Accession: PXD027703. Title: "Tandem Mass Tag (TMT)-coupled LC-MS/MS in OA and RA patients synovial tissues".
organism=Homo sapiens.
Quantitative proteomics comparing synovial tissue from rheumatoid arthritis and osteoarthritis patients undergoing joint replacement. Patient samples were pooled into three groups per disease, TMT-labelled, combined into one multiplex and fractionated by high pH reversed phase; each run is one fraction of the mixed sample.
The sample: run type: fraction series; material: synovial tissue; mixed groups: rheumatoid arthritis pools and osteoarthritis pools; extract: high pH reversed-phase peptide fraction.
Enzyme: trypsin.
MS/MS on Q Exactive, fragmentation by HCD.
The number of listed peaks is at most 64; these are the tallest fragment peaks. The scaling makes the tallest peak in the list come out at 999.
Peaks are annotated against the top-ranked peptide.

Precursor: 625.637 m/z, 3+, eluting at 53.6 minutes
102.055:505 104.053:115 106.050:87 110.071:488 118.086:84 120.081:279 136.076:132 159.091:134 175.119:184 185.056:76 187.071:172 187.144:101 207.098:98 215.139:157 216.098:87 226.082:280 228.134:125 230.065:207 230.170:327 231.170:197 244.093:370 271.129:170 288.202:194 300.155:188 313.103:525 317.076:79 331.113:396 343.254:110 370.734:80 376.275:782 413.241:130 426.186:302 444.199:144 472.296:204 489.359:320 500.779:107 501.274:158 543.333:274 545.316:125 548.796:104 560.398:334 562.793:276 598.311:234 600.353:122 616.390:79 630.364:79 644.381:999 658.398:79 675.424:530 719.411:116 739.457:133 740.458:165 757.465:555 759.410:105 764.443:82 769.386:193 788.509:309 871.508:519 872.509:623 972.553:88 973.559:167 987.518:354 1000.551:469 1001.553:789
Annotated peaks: 106.050 y1, 207.098 y2, 630.364 b4, 759.410 b5, 987.518 b7, 562.793 b8++, 598.311 b9++, 769.386 b12++, 102.055 immonium E, 104.053 immonium M, 110.071 immonium H, 230.170 whole tag
Possible identities:
- (+229.16)-AISEELDHALNDMTS - more likely than not